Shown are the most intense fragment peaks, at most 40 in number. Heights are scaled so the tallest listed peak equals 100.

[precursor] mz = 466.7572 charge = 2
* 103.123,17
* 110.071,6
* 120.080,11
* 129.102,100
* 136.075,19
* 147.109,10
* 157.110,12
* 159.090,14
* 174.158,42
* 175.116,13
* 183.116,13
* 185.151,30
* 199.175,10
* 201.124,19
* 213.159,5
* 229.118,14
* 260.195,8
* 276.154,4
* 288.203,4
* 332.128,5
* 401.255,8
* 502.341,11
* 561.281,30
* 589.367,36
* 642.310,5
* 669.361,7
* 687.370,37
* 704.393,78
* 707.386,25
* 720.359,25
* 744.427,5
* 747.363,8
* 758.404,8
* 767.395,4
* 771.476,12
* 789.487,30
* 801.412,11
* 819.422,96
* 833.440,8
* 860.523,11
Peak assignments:
- y1, 175.116
- y2, 288.203
- y5, 589.367
- y6, 704.393
- y7, 819.422
- b2, 229.118
- y6-NH3, 687.370
- y7-H2O, 801.412
- a2, 201.124
Peptide call: LDDSTLLR
Probability correct: 99%
Runners-up: none found
Modified residues: none | Chemical formula: C39H69N11O15 | Calculated mass: 931.4975 Da | Intensity explained: 38% | Bonds covered: 5 of 7 | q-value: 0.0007 | Measured neutral mass: 931.500 Da

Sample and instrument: Digestion was done with trypsin.